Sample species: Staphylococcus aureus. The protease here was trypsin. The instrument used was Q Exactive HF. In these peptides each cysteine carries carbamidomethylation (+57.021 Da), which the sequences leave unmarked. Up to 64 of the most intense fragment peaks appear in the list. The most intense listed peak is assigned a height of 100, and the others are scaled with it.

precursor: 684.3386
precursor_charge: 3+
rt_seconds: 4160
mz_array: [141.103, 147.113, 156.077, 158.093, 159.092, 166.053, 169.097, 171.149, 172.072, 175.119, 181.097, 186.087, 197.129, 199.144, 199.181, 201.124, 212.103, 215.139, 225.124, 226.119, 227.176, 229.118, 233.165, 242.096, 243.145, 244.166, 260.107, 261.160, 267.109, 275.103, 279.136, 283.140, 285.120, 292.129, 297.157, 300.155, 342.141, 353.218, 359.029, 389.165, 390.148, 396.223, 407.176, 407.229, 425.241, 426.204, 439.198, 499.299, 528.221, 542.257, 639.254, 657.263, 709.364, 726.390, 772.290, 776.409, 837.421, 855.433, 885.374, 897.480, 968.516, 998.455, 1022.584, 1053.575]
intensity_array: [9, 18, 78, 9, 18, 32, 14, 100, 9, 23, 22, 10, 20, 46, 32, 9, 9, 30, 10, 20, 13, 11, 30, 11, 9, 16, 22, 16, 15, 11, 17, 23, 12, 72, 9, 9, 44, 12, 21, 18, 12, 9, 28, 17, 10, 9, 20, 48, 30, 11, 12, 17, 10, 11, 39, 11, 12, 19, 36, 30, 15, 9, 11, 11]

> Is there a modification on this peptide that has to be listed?
None to report.

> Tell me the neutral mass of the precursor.
It is 2049.994 Da, since (m/z − 1.00728) × 3 gives that value.

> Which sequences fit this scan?
VVANKPASGTQIIDEWGEH
Estimated confidence: 90%

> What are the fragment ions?
156.077 -> y1, 285.120 -> y2, 342.141 -> y3, 528.221 -> y4, 657.263 -> y5, 772.290 -> y6, 885.374 -> y7, 998.455 -> y8, 199.144 -> b2, 1053.575 -> b11, 267.109 -> y2-18, 639.254 -> y5-18, 171.149 -> a2, 542.257 -> internal PASGTQ, 159.092 -> immonium W

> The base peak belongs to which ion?
mz=171.149; ion=a2; description=the first 2 residues (VV), charge 1+, minus CO

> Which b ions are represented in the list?
b2 and b11.

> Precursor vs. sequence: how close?
The error is -8.8 ppm, given a calculated m/z of 684.3446.